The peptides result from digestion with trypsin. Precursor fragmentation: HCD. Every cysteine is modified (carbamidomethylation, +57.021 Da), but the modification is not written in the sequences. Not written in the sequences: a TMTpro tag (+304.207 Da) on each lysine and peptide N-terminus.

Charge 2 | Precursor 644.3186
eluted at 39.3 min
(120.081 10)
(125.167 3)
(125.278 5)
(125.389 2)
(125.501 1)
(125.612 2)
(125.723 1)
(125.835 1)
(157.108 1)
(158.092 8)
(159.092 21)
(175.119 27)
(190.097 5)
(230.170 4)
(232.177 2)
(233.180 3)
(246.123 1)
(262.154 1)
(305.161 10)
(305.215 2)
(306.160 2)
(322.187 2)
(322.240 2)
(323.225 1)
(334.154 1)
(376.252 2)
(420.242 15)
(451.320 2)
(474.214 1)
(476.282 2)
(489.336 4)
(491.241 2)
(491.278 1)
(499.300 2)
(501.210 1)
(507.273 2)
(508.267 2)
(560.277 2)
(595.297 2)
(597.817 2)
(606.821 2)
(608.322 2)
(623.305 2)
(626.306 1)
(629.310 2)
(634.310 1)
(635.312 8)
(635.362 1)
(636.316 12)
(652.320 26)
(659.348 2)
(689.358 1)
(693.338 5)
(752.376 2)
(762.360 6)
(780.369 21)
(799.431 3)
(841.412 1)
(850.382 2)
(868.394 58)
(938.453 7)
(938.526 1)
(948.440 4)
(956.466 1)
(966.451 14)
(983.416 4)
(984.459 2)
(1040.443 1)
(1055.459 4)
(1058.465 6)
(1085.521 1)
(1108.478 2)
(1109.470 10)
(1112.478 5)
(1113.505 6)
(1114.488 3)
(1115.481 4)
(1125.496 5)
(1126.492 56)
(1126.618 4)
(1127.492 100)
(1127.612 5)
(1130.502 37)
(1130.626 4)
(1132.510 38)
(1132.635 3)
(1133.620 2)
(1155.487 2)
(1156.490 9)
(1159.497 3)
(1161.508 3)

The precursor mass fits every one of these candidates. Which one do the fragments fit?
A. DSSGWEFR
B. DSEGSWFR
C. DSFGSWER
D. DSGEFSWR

The answer is B, DSEGSWFR. Number of matched b and y ions: 7 for A, 12 for B, 6 for C and 7 for D.

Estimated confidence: 0.99
Labelled peaks: 120.081 is immonium F | 157.108 is y1-18 | 158.092 is y1-17 | 159.092 is immonium W | 175.119 is y1 | 305.161 is y2-17 | 305.215 is tag ion | 306.160 is internal WF-28 | 322.187 is y2 | 334.154 is internal WF | 420.242 is b1 | 491.241 is y3-17 | 507.273 is b2 | 508.267 is y3 | 595.297 is y4 | 608.322 is a3 | 634.310 is y5-18 | 635.312 is p-18^2 | 636.316 is b3 | 652.320 is y5 | 693.338 is b4 | 752.376 is a5 | 762.360 is b5-18 | 780.369 is b5 | 850.382 is y7-18 | 868.394 is y7 | 938.453 is a6 | 948.440 is b6-18 | 966.451 is b6